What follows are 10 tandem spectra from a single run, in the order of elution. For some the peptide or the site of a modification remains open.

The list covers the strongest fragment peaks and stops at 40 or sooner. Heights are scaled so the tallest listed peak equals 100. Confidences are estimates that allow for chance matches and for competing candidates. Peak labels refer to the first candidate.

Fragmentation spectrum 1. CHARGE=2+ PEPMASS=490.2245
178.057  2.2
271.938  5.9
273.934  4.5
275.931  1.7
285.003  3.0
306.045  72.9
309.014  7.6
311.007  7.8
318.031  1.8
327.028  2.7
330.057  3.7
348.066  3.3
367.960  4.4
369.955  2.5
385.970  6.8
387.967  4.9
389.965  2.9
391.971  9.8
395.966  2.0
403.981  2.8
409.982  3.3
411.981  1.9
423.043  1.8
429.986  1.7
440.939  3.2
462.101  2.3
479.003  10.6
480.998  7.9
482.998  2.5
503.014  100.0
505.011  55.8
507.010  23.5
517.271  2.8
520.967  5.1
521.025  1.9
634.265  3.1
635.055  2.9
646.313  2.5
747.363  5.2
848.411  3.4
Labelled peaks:
517.271,y5
646.313,y6
747.363,y7
848.411,y8
Putative peptide: MTTEEAAAR
Match confidence: likely

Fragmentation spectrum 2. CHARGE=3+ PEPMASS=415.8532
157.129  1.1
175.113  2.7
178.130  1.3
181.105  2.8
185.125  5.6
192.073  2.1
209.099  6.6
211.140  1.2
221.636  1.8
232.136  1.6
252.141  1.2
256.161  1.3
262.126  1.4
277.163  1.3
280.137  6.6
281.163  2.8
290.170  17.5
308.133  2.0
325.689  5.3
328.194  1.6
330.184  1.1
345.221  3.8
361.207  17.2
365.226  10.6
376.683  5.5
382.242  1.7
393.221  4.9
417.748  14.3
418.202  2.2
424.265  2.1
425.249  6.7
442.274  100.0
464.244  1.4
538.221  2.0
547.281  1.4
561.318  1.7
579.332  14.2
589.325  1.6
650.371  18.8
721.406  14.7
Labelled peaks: none made
Putative peptide: no reliable match

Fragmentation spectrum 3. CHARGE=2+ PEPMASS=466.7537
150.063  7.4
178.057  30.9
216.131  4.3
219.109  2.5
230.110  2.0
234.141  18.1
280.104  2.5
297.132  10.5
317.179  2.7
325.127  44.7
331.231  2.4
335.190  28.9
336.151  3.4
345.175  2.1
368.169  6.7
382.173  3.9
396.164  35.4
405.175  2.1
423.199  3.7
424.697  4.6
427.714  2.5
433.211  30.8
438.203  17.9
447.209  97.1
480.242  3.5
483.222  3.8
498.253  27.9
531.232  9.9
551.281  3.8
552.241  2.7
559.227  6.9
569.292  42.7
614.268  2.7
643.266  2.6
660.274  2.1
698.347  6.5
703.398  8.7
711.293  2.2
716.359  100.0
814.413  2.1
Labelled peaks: none made
Putative peptide: no reliable match

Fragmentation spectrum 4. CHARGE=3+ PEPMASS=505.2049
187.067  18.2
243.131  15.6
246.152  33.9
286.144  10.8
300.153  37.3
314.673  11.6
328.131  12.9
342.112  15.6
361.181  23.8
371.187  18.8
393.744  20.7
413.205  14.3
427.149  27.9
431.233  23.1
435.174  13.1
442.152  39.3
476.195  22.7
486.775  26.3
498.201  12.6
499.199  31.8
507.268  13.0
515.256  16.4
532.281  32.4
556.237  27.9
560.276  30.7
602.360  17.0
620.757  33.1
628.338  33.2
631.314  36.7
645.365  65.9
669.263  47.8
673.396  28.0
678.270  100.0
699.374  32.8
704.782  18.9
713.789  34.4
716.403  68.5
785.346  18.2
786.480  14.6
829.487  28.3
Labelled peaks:
431.233,y3
476.195,y12+++
499.199,prec-H2O+++
556.237,y9++
560.276,y4
620.757,y10++
631.314,y5
669.263,y11-H2O++
678.270,y11++
704.782,y12-H2O++
713.789,y12++
Putative peptide: SADELEAEAEQQR plus a calcium ion in place of two protons (+37.947 Da), site not determined
Match confidence: very likely

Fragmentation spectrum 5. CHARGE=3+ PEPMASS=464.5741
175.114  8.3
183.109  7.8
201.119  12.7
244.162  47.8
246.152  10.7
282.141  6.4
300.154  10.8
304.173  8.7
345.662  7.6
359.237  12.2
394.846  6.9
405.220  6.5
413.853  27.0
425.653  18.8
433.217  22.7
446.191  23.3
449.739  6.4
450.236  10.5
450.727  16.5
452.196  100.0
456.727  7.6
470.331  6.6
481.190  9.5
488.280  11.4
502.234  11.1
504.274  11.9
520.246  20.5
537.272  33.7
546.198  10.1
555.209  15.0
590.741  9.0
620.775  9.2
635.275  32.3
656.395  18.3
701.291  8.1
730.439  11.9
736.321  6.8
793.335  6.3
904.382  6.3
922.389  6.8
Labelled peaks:
244.162,y2
282.141,internal-GEL-H2O
300.154,internal-GEL
304.173,b2
405.220,a3
433.217,b3
470.331,y4
502.234,b4-H2O
520.246,b4
635.275,b5
656.395,y6
736.321,b6
793.335,b7
904.382,b8-H2O
922.389,b8
Putative peptide: RFESN(deam)TGELIPK
Match confidence: near certain

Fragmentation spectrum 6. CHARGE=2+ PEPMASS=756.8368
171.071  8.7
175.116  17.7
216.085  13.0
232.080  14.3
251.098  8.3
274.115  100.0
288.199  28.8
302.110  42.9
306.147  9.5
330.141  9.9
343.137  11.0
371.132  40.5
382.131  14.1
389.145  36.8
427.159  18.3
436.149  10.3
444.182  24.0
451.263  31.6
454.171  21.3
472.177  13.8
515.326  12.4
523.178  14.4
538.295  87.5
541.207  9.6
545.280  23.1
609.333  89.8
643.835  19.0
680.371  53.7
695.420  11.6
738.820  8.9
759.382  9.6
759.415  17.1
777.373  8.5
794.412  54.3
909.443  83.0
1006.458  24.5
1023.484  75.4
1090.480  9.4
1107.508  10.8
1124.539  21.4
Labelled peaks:
175.116,y1
274.115,a3
288.199,y2
302.110,b3
371.132,b4-H2O
389.145,b4
451.263,y3
472.177,b5-H2O
538.295,y4
609.333,y5
680.371,y6
794.412,y7
909.443,y8
1006.458,y9-NH3
1023.484,y9
1107.508,y10-NH3
1124.539,y10
Putative peptide: D(-h2o)GFSTNDNAASYLR
Match confidence: very likely

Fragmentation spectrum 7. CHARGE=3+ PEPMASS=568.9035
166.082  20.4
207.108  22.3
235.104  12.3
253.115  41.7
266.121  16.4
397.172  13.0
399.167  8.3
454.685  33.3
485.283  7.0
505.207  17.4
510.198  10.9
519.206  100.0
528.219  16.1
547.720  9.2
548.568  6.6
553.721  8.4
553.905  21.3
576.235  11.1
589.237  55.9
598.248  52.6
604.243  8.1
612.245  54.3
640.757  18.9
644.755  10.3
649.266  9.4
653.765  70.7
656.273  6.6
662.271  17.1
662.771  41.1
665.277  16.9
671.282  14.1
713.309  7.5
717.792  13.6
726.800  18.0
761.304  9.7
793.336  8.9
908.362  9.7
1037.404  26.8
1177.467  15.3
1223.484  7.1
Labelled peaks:
253.115,y2
266.121,b2
397.172,b6++
454.685,b7++
510.198,b8-H2O++
519.206,b8++
528.219,b4
612.245,b9++
653.765,b10-H2O++
662.771,b10++
665.277,b5
717.792,b11-H2O++
726.800,b11++
761.304,b12-H2O++
793.336,b6
908.362,b7
1037.404,b8
1223.484,b9
Putative peptide: HQFDHQDEWTQSF
Match confidence: near certain

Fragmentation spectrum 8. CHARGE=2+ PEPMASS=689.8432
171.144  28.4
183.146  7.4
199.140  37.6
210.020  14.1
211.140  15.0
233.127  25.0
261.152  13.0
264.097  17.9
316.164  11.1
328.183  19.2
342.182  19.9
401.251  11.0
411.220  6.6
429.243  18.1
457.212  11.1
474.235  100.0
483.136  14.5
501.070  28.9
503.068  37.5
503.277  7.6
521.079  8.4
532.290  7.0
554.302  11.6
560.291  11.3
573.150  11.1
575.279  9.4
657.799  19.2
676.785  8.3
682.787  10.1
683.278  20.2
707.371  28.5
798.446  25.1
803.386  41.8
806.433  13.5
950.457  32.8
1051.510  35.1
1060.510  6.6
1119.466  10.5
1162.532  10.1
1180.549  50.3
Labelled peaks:
328.183,b3
411.220,b4-H2O
429.243,b4
532.290,internal-FIDR
575.279,y5
803.386,y7
950.457,y8
1051.510,y9
1162.532,y10-H2O
1180.549,y10
Putative peptide: VVETFIDRDLGD
Match confidence: very likely

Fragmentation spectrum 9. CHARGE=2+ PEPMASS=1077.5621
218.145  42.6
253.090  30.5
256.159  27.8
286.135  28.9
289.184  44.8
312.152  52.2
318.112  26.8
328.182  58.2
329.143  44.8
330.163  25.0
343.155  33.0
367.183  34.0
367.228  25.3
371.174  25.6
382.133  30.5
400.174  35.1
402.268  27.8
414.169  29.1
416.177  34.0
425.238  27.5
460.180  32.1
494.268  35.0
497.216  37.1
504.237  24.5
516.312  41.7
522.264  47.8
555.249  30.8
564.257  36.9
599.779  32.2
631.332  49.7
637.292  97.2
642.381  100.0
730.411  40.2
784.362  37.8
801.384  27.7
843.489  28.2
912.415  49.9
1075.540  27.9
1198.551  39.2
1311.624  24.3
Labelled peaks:
253.090,internal-HD
289.184,y3
328.182,internal-VVE
329.143,internal-VN(deam)N
382.133,internal-EHD
402.268,y4
494.268,a5
516.312,y5
522.264,b5
555.249,b11-H2O++
564.257,b11++
599.779,b12++
631.332,y6
637.292,b6
730.411,y7
784.362,b7
843.489,y8
912.415,b8
1198.551,b12
1311.624,b13
Putative peptide: GVVEHDFQSAGALLVN(deam)NLAAK
Match confidence: very likely

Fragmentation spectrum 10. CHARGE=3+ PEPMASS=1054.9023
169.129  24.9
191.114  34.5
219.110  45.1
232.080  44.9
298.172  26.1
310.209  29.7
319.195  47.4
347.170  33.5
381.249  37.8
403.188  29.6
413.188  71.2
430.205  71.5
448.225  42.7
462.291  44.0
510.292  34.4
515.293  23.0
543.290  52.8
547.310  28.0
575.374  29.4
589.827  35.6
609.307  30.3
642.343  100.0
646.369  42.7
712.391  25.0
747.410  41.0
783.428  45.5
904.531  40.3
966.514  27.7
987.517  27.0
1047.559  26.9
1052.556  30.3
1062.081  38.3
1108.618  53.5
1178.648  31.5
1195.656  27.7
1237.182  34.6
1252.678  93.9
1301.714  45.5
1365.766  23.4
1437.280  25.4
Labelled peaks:
191.114,a2
219.110,b2
347.170,b4
430.205,b5-H2O
448.225,b5
462.291,y4
543.290,b6-H2O
575.374,y5
589.827,y11-NH3++
904.531,y8
1047.559,b21-H2O++
1108.618,y10
1178.648,y11-NH3
1195.656,y11
1237.182,y23++
1252.678,y12
1301.714,y24++
1365.766,y13
1437.280,y27++
Putative peptide: AFAGTIEN(deam)LIRPLEEAALGSGFTEVITITK
Match confidence: likely

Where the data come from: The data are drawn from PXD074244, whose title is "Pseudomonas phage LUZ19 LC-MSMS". The analysed material came from Pseudomonas phage LUZ19. Proteomic characterisation of purified virions of the lytic Pseudomonas aeruginosa phage LUZ19, done alongside cryo-electron microscopy of the virion structure and cryo-electron tomography of its attachment to host cells. A single sample was analysed to identify the virion proteins. The digesting enzyme was trypsin. For these measurements the instrument was impact II.